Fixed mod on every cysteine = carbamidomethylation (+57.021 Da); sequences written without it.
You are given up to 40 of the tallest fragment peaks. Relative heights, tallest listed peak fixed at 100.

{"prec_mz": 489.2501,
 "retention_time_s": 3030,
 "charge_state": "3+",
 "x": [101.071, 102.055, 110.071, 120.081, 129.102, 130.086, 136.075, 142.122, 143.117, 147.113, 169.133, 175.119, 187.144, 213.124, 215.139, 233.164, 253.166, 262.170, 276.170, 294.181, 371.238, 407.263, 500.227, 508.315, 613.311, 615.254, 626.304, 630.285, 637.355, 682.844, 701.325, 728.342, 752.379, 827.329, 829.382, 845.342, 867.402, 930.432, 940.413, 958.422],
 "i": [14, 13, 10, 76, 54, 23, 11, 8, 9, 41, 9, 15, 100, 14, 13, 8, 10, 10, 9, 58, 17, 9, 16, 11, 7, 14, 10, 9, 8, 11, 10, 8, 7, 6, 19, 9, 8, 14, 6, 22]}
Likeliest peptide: TIRPMDDETIFK
P(correct): 99%
PTMs: none
Precursor error: +0.1 ppm
Cleavages seen: 10 of 11
Neutral mass: 1464.728 Da
Residues the ladder does not order: P4-M5
Annotation: {"187.14": "a2", "120.08": "imm. F", "294.18": "y2", "129.10": "y1-H2O", "147.11": "y1", "130.09": "y1-NH3", "958.42": "b8", "829.38": "b7", "371.24": "b3", "500.23": "internal RPMD", "930.43": "a8", "215.14": "b2", "102.06": "imm. E", "508.32": "y4", "682.84": "y11 2+", "626.30": "y10 2+", "276.17": "y2-H2O", "407.26": "y3", "637.36": "y5", "867.40": "y7", "752.38": "y6", "940.41": "b8-H2O"}

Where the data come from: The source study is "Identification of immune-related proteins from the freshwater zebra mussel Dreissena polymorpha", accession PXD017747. Sample source (organism): Dreissena polymorpha. Protein cleavage by trypsin. Spectra were acquired on Q Exactive HF.